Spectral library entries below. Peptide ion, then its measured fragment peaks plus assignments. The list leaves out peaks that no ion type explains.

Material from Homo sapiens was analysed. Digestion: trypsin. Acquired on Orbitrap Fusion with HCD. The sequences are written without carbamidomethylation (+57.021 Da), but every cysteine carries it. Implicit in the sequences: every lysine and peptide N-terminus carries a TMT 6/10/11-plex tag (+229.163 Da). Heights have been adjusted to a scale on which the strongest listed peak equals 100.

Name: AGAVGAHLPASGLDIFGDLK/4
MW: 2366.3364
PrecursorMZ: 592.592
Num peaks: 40
120.081 100 imm F
141.102 4 PA-28 internal
143.118 3 AV-28 internal
169.097 6 PA internal
171.112 3 AV internal
177.102 5 FG-28 internal
201.123 8 LD-28 internal
205.096 4 FG internal
229.119 4 LD internal
230.170 22 whole tag
256.129 5 PAS internal
313.150 8 PASG internal
320.124 9 FGD internal
373.172 10 SGLD internal
376.275 63 y(1)
397.229 55 b(7)^2
426.233 6 PASGL internal
429.266 3 b(3)
453.771 33 b(8)^2
489.359 38 y(2)
502.300 6 b(9)^2
528.337 6 b(4)
537.812 11 b(10)^2
541.261 41 PASGLD internal
572.329 6 b(11)-18^2
581.333 3 b(11)^2
585.353 9 b(5)
600.841 9 b(12)-18^2
604.386 19 y(3)
609.845 11 b(12)^2
628.397 5 a(6)
643.399 4 y(4)-18
656.392 36 b(6)
661.407 62 y(4)
666.384 6 b(13)^2
723.898 41 b(14)^2
793.451 45 b(7)
808.478 23 y(5)
878.539 5 a(8)
906.535 36 b(8)
Estimated confidence: 99%